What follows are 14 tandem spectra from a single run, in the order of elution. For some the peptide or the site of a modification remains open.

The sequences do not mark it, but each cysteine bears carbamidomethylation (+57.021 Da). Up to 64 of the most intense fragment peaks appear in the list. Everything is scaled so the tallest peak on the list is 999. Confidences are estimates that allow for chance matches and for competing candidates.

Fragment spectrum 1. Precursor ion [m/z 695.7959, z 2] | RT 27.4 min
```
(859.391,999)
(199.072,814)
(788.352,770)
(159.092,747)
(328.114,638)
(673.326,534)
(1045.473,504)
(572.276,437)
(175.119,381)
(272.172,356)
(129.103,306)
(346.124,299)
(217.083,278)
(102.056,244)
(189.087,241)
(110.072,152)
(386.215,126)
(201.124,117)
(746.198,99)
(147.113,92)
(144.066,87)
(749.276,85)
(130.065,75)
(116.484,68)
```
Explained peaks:
mz,ion
175.119,y1
272.172,y2
386.215,y3
572.276,y5
673.326,y6
788.352,y7
859.391,y8
1045.473,y9
217.083,b2
346.124,b3
199.072,b2-H2O
328.114,b3-H2O
189.087,a2
102.056,immonium E
159.092,immonium W
Leading candidate: DTEWADTGENPR
Assignment confidence: near certain
Molecular formula: C57H83N17O24
Source protein: Glycerol-3-phosphate dehydrogenase [NAD(P)+] (gpsA, A1B3J7)
Protein positions: 31-42

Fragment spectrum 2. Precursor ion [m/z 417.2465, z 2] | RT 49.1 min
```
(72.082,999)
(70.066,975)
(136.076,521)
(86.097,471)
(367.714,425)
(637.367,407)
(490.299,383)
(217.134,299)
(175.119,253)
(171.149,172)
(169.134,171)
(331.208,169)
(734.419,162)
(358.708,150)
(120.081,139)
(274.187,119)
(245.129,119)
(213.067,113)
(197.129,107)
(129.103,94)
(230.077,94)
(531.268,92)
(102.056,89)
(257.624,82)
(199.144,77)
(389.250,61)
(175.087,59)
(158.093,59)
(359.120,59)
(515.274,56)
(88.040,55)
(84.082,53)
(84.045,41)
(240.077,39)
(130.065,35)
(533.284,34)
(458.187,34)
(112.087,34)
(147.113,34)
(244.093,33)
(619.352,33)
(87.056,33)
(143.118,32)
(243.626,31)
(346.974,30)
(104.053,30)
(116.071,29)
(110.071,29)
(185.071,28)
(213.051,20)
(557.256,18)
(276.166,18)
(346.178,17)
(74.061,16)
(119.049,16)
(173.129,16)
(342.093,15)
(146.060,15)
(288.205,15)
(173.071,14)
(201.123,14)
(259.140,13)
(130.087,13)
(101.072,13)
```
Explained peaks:
mz,ion
175.119,y1
276.166,y2
389.250,y3
490.299,y4
637.367,y5
734.419,y6
367.714,y6++
197.129,b2
158.093,y1-NH3
259.140,y2-NH3
619.352,y5-H2O
358.708,y6-H2O++
169.134,a2
217.134,internal PF-CO
245.129,internal PF
346.178,internal PFT
70.066,immonium P
72.082,immonium V
74.061,immonium T
86.097,immonium L/I
112.087,immonium R-NH3
120.081,immonium F
Leading candidate: VPFTLTR
Assignment confidence: near certain
Molecular formula: C39H64N10O10
Source protein: Linocin_M18 bacteriocin protein (Pden_4015, A1B987)
Protein positions: 80-86

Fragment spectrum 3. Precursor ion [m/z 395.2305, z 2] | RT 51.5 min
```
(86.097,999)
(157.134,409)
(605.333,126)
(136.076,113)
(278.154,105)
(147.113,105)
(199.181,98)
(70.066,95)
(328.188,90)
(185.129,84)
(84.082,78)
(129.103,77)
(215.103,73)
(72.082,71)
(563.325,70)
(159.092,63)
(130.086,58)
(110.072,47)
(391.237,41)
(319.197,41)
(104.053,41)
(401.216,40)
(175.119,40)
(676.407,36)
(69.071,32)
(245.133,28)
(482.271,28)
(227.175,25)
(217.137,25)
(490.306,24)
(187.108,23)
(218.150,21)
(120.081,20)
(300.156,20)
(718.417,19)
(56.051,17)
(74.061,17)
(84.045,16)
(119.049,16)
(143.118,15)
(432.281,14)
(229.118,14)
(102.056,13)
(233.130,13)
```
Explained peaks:
mz,ion
147.113,y1
278.154,y2
391.237,y3
490.306,y4
605.333,y5
718.417,y6
185.129,b2
300.156,b3
129.103,y1-H2O
130.086,y1-NH3
157.134,a2
187.108,internal DV-CO
215.103,internal DV
217.137,internal LM-CO
229.118,internal LD
245.133,internal LM
328.188,internal LDV
72.082,immonium V
84.082,immonium K-NH3
86.097,immonium L/I
104.053,immonium M
Leading candidate: ALDVLMK
Assignment confidence: near certain
Molecular formula: C35H64N8O10S
Source protein: Sarcosine oxidase, gamma subunit (Pden_0516, A1AZD4)
Protein positions: 104-110

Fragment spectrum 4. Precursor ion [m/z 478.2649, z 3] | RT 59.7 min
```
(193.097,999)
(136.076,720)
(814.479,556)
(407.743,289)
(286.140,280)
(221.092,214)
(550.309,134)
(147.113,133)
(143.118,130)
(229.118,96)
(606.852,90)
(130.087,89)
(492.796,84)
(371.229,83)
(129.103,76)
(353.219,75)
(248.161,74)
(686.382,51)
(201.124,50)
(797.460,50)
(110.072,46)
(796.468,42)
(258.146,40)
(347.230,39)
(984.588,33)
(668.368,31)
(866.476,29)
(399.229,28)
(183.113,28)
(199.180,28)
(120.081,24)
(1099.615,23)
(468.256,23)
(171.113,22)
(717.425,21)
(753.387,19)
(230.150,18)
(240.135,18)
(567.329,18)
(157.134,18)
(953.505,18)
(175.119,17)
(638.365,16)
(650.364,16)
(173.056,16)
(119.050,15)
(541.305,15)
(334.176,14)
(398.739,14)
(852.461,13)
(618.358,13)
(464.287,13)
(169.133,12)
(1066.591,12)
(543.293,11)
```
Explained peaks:
mz,ion
147.113,y1
248.161,y2
347.230,y3
618.358,y5
717.425,y6
814.479,y7
407.743,y7++
464.287,y8++
984.588,y9
492.796,y9++
1099.615,y10
550.309,y10++
606.852,y11++
221.092,b2
334.176,b3
129.103,y1-H2O
130.087,y1-NH3
230.150,y2-H2O
796.468,y7-H2O
797.460,y7-NH3
398.739,y7-H2O++
399.229,y7-NH3++
541.305,y10-H2O++
193.097,a2
143.118,internal GI-CO
171.113,internal GI
173.056,internal DG
183.113,internal VT-H2O
201.124,internal VT
229.118,internal LD
286.140,internal LDG
468.256,internal PVRD
567.329,internal PVRDV
136.076,immonium Y
Leading candidate: GYLDGIPVRDVTK
Assignment confidence: near certain
Molecular formula: C64H105N17O20
Source protein: ATP synthase subunit alpha (atpA, A1B8N8)
Protein positions: 452-464

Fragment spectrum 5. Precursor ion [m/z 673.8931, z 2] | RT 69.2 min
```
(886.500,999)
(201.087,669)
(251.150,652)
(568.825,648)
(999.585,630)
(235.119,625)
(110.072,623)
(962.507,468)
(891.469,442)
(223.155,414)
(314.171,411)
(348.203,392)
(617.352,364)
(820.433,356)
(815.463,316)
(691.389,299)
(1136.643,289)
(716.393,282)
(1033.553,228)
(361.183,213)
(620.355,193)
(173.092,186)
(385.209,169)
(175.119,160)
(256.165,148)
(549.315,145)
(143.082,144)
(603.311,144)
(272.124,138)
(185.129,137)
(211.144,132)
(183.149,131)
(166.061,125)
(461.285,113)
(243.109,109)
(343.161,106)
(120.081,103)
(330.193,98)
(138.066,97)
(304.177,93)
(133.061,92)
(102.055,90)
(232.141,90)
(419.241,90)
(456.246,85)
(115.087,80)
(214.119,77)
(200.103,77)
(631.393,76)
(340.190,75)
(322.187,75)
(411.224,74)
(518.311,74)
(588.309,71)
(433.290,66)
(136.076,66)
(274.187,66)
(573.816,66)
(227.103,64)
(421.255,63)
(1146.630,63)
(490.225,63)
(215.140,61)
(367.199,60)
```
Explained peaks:
mz,ion
232.141,y2
361.183,y3
490.225,y4
603.311,y5
716.393,y6
815.463,y7
886.500,y8
999.585,y9
1136.643,y10
568.825,y10++
617.352,y11++
211.144,b2
348.203,b3
461.285,b4
631.393,b6
330.193,b3-H2O
183.149,a2
433.290,a4
185.129,internal LA
223.155,internal HL-CO
235.119,internal PH
251.150,internal HL
322.187,internal HLA
419.241,internal PHLA
421.255,internal HLAV
518.311,internal PHLAV
102.055,immonium E
110.072,immonium H
Leading candidate: IPHLAVIIEERG
Assignment confidence: near certain
Molecular formula: C61H103N17O17
Source protein: Large ribosomal subunit protein uL30 (rpmD, A1B045)
Protein positions: 51-62
Likely co-fragmented peptide: AELAAAEAAFQVR/2 at m/z 673.86, with y1 175.119, b2 201.087, y2 274.187, b3 314.171, b4 385.209, b5 456.246, y4 549.315, y5 620.355, y6 691.389, y7 820.433, y8 891.469, y9 962.507, y11 1146.630

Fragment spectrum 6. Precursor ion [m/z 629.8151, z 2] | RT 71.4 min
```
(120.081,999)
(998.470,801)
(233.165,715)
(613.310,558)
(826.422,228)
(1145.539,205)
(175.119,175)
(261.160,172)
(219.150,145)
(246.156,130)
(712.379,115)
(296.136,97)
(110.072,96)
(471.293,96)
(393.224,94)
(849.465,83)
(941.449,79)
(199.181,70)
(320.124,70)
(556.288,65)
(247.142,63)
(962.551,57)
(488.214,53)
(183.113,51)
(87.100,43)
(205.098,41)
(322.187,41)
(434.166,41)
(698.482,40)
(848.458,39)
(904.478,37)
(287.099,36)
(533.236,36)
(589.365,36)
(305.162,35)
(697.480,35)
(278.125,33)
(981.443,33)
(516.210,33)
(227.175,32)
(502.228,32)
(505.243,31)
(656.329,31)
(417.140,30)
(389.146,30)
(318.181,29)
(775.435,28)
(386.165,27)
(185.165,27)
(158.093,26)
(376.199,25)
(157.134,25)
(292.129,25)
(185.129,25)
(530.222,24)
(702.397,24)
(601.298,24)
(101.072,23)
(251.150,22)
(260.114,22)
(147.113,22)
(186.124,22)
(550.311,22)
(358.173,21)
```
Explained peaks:
mz,ion
175.119,y1
322.187,y2
393.224,y3
556.288,y4
613.310,y5
712.379,y6
826.422,y7
941.449,y8
998.470,y9
1145.539,y10
261.160,b2
318.181,b3
158.093,y1-NH3
305.162,y2-NH3
376.199,y3-NH3
981.443,y9-NH3
530.222,b5-NH3
233.165,a2
205.098,internal FG
287.099,internal GDN
292.129,internal GYA
320.124,internal FGD
386.165,internal GDNV
434.166,internal FGDN
120.081,immonium F
Leading candidate: IFGDNVGYAFR
Assignment confidence: near certain
Molecular formula: C59H83N15O16
Source protein: Cobaltochelatase subunit CobS (Pden_2189, A1B437)
Protein positions: 278-288

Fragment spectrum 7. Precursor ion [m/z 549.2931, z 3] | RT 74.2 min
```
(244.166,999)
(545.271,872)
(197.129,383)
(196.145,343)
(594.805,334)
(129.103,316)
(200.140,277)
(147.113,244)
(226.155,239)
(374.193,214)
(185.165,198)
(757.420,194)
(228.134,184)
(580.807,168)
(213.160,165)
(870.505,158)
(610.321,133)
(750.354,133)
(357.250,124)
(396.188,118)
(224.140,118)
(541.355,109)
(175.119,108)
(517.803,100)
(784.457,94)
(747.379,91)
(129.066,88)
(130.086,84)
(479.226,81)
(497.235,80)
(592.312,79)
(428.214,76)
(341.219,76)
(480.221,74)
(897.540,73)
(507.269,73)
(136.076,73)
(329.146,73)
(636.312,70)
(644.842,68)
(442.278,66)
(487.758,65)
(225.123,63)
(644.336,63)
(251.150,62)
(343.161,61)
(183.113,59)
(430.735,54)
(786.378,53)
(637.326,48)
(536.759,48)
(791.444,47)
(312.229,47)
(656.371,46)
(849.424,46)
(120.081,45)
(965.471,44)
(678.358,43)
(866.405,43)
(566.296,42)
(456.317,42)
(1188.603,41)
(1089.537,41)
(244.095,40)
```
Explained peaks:
mz,ion
175.119,y1
507.269,y4
636.312,y5
750.354,y6
849.424,y7
213.160,b2
312.229,b3
185.165,a2
120.081,immonium F
Leading candidate: VLVIDGAEVNENFAR
Assignment confidence: very likely
Molecular formula: C72H116N20O24
Source protein: Large ribosomal subunit protein uL4 (rplD, A1B028)
Protein positions: 150-164

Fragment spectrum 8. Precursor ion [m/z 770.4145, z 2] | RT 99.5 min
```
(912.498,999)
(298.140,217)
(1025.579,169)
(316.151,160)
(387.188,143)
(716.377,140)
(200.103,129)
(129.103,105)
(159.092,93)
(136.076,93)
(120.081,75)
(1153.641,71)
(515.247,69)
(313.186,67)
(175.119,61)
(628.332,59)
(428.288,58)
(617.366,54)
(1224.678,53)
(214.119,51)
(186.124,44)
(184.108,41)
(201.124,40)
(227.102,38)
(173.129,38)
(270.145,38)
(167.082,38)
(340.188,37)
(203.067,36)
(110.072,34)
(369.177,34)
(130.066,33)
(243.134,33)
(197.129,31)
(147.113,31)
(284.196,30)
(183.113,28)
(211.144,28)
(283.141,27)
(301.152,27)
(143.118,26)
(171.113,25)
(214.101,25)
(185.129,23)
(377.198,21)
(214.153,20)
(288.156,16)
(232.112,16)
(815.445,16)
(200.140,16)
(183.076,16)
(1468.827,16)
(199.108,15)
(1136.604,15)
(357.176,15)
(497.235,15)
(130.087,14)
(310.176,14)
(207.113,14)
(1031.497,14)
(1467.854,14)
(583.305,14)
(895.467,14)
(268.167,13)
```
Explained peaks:
mz,ion
175.119,y1
377.198,y3
716.377,y6
815.445,y7
912.498,y8
1025.579,y9
1153.641,y10
1224.678,y11
203.067,b2
316.151,b3
387.188,b4
515.247,b5
628.332,b6
895.467,y8-NH3
298.140,b3-H2O
369.177,b4-H2O
497.235,b5-H2O
288.156,a3
173.129,internal SI-CO
183.113,internal SI-H2O
185.129,internal IA
197.129,internal PV
200.103,internal AQ
201.124,internal SI
211.144,internal LP
243.134,internal LE
313.186,internal IAQ
340.188,internal PLE
Leading candidate: DSIAQLPVPLEMAR
Assignment confidence: near certain
Molecular formula: C67H114N18O21S
Source protein: Valine--tRNA ligase (valS, A1B4H8)
Protein positions: 554-567

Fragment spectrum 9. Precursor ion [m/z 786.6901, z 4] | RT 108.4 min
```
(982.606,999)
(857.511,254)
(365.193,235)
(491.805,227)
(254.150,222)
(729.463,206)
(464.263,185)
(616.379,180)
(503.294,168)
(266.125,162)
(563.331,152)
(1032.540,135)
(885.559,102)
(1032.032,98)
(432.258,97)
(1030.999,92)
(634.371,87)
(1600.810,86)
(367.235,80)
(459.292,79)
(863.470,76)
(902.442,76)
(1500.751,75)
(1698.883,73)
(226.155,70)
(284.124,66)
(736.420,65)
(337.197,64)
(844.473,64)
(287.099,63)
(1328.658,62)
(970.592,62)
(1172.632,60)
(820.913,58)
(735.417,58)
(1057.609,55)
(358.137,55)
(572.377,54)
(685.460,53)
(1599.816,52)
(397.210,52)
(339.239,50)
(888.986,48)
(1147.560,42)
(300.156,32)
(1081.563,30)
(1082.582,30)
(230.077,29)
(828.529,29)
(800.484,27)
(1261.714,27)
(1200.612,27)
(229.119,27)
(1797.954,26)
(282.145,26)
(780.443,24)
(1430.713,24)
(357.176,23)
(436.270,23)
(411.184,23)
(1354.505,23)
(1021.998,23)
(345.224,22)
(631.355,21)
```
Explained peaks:
mz,ion
345.224,y3
432.258,y4
503.294,y5
616.379,y6
729.463,y7
828.529,y8
885.559,y9
982.606,y10
491.805,y10++
266.125,b3
365.193,b4
464.263,b5
563.331,b6
634.371,b7
735.417,b8
863.470,b10
1261.714,b13
631.355,b13++
736.420,b15++
888.986,b18++
1032.032,b21++
1081.563,b22++
844.473,b17-H2O++
337.197,a4
436.270,a5
230.077,internal ND
254.150,internal VPG
287.099,internal GND
358.137,internal AGND
367.235,internal PGVI
1032.540,b21++ iso1
Leading candidate: AGHVVVATGALERPLSFAGNDVPGVILASAVR
Assignment confidence: near certain
Molecular formula: C140H231N41O41
Source protein: Sarcosine oxidase, alpha subunit family (Pden_0515, A1AZD3)
Protein positions: 277-308

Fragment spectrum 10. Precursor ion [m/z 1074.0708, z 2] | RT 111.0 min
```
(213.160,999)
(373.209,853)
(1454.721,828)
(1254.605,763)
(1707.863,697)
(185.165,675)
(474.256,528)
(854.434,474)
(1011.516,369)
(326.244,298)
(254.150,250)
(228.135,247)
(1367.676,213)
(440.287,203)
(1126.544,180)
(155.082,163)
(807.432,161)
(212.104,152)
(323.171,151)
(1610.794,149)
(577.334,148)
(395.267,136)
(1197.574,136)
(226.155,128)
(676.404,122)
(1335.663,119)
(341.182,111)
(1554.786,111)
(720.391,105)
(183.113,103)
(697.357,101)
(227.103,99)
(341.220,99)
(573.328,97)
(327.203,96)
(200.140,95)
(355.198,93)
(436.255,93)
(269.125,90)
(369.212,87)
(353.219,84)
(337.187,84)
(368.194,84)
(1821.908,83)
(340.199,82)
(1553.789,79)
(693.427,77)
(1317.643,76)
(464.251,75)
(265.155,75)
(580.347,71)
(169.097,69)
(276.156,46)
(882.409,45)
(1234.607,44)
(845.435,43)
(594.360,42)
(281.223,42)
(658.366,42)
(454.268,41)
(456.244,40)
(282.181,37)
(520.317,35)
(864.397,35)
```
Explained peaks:
mz,ion
276.156,y2
373.209,y3
474.256,y4
573.328,y5
720.391,y6
807.432,y7
1011.516,y9
1126.544,y10
1197.574,y11
1254.605,y12
1367.676,y13
1454.721,y14
1553.789,y15
1610.794,y16
1707.863,y17
854.434,y17++
1821.908,y18
213.160,b2
326.244,b3
440.287,b4
594.360,b6
693.427,b7
355.198,y3-H2O
456.244,y4-H2O
845.435,y17-H2O++
520.317,b5-NH3
577.334,b6-NH3
676.404,b7-NH3
185.165,a2
155.082,internal PG
200.140,internal LN-CO
212.104,internal NP
227.103,internal PE
228.135,internal LN
254.150,internal PGV
269.125,internal NPG
341.182,internal PGVS
341.220,internal ILN
368.194,internal NPGV
454.268,internal PGVSL
1554.786,y15 iso1
Leading candidate: VILNPGVSLGADGFSFVTPEK
Assignment confidence: near certain
Molecular formula: C99H155N23O30
Source protein: UDP-3-O-acylglucosamine N-acyltransferase (lpxD, A1B1F2)
Protein positions: 169-189

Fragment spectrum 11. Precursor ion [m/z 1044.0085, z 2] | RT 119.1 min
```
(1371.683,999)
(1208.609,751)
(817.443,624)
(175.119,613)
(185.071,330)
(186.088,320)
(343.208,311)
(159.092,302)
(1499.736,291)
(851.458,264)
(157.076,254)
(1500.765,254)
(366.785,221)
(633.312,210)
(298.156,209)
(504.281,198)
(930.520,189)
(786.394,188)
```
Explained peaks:
mz,ion
175.119,y1
504.281,y4
633.312,y5
817.443,y7
930.520,y8
1208.609,y10
1371.683,y11
1499.736,y12
159.092,immonium W
Leading candidate: SGLSGWQYYDIALELSER
Assignment confidence: very likely
Molecular formula: C94H139N23O31
Source protein: GTP cyclohydrolase FolE2 (folE2, A1BA17)
Protein positions: 148-165

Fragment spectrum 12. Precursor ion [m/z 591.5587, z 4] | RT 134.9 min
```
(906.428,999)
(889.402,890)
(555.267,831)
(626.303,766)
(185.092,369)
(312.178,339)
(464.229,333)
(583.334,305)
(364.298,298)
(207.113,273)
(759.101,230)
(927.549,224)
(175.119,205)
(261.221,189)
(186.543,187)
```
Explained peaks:
mz,ion
175.119,y1
312.178,y2
555.267,y4
626.303,y5
185.092,b2
Leading candidate: PSFSTSLEQAIHAALALANEHR
Assignment confidence: toss-up

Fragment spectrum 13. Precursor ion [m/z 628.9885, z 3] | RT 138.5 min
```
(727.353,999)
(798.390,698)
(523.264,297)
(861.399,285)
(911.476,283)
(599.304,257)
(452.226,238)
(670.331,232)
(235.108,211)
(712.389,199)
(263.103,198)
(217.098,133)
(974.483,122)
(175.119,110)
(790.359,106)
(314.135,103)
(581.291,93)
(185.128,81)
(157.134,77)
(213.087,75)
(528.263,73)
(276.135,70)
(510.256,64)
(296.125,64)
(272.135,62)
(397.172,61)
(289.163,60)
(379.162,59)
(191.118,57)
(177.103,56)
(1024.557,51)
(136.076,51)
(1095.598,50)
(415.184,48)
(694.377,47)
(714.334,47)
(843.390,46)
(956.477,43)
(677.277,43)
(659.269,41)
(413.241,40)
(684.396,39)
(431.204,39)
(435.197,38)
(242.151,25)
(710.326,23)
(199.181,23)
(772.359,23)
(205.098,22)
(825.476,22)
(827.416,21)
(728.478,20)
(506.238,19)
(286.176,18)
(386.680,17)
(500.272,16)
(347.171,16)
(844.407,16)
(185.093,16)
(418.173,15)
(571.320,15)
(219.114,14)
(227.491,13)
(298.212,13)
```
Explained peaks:
mz,ion
175.119,y1
289.163,y2
452.226,y3
523.264,y4
670.331,y5
727.353,y6
798.390,y7
911.476,y8
1024.557,y9
1095.598,y10
263.103,b2
677.277,b6
790.359,b7
861.399,b8
974.483,b9
272.135,y2-NH3
435.197,y3-NH3
506.238,y4-NH3
710.326,y6-NH3
659.269,b6-H2O
772.359,b7-H2O
843.390,b8-H2O
956.477,b9-H2O
235.108,a2
157.134,internal LA-CO
177.103,internal GF-CO
185.093,internal DP-CO
185.128,internal LA
191.118,internal FA-CO
205.098,internal GF
213.087,internal DP
219.114,internal FA
242.151,internal LAG
276.135,internal AGF
286.176,internal TLA
296.125,internal PDT-H2O
298.212,internal LAI
314.135,internal PDT
347.171,internal AGFA
415.184,internal PDTT
528.263,internal PDTTL
599.304,internal PDTTLA
136.076,immonium Y
Leading candidate: FDPDTTLAILAGFAYNR
Assignment confidence: near certain
Molecular formula: C87H129N21O26
Source protein: Cobaltochelatase subunit CobS (Pden_2189, A1B437)
Protein positions: 45-61

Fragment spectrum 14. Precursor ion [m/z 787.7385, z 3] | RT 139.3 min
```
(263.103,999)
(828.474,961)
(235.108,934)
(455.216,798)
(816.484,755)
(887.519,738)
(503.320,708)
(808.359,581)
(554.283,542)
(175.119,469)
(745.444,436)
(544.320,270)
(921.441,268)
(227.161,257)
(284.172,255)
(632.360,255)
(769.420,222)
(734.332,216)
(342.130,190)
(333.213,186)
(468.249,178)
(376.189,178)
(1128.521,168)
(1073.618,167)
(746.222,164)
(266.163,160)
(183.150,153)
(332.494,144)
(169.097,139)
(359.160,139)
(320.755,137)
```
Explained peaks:
mz,ion
333.213,y3
503.320,y5
632.360,y6
745.444,y7
816.484,y8
887.519,y9
263.103,b2
376.189,b3
734.332,b7
235.108,a2
169.097,internal AP
Leading candidate: DFLDTAAPLAEGSWAAIEGLSVK
Assignment confidence: very likely
Molecular formula: C107H165N25O35
Source protein: Malate synthase G (glcB, A1B9C3)
Protein positions: 170-192

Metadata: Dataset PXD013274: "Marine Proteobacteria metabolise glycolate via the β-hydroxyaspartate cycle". Species of origin: Paracoccus denitrificans PD1222. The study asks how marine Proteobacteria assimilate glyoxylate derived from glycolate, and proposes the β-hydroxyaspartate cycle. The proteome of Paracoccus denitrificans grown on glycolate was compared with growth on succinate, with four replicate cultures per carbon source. Enzymatic digestion was performed using trypsin. Source instrument: Q Exactive.